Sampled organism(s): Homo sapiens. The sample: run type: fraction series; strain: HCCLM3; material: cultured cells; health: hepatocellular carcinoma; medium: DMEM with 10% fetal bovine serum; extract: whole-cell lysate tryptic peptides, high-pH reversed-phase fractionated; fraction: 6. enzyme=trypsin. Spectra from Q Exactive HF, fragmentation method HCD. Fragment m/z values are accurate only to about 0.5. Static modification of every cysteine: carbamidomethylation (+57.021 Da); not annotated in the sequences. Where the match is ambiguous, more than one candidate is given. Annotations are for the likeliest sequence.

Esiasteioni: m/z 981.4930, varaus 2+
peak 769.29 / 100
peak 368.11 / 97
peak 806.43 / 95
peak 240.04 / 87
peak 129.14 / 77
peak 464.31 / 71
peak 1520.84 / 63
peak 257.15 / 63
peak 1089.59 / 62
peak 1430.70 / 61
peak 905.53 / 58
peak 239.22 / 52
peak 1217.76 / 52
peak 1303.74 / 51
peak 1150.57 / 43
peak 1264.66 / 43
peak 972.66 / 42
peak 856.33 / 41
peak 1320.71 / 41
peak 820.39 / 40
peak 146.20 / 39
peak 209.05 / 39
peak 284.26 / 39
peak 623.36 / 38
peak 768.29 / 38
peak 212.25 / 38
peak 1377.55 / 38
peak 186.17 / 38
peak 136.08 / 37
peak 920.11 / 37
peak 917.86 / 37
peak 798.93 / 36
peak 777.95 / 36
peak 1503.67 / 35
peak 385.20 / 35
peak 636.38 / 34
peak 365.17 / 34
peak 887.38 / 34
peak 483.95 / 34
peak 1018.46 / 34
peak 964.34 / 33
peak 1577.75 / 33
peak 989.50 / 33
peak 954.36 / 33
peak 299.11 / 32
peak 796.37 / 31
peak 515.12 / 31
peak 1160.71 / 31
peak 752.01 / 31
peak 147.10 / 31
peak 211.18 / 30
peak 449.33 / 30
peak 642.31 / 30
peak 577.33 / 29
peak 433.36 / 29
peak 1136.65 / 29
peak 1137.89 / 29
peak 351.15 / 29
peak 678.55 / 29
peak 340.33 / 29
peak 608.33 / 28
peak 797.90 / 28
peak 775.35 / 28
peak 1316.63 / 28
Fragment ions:
- y1-18, 129.14
- b2-18, 239.22
- b2, 257.15
- b3, 385.20
- y6, 636.38
- y8, 806.43
- y9, 905.53
- precursor-18^2, 972.66
- y10, 1018.46
- y11, 1089.59
- y12, 1217.76
- y13, 1316.63
- y14, 1430.70
- b14, 1520.84
- y15, 1577.75
Leading candidate: QQQFNVQALVAVGDHASK with a sodium ion in place of a proton (+21.982 Da); the site is not settled - 0.90
Source protein: Aspartate--tRNA ligase, cytoplasmic (DARS1, P14868); Taxon: Homo sapiens; Measured neutral mass: 1960.971 Da